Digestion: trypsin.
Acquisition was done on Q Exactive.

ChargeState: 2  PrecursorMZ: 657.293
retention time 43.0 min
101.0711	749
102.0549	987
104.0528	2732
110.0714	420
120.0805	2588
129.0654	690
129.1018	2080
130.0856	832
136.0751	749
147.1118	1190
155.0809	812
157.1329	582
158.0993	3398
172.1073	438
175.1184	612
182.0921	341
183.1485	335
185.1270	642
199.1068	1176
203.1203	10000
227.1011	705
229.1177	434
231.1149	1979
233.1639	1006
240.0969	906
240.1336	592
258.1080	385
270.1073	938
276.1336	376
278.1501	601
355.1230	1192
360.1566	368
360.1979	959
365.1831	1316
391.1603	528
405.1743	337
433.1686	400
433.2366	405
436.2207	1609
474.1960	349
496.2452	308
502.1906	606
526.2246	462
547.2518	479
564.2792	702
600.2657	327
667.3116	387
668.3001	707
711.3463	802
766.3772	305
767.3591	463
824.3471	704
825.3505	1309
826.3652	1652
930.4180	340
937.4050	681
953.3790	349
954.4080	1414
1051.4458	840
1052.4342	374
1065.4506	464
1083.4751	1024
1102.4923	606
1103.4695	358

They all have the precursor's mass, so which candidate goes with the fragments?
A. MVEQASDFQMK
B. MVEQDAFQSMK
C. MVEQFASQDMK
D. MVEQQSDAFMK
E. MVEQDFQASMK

E fits best. Matched b and y ion counts: 7 for A, 8 for B, 6 for C, 6 for D and 10 for E.

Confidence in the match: firm
Peak assignments: {"imm Q": 101.0711, "imm E": 102.0549, "imm M": 104.0528, "imm F": 120.0805, "y1-H2O": 129.1018, "y1-NH3": 130.0856, "y1": 147.1118, "a2": 203.1203, "int. VE": 229.1177, "b2": 231.1149, "int. EQ-H2O": 240.0969, "int. EQ": 258.1080, "int. FQ": 276.1336, "y2": 278.1501, "b3": 360.1566, "y3": 365.1831, "int. QDF": 391.1603, "y7-NH3^2": 405.1743, "y4": 436.2207, "y5-NH3": 547.2518, "y5": 564.2792, "y6": 711.3463, "y7": 826.3652, "y8-NH3": 937.4050, "y9-H2O": 1065.4506, "y9": 1083.4751}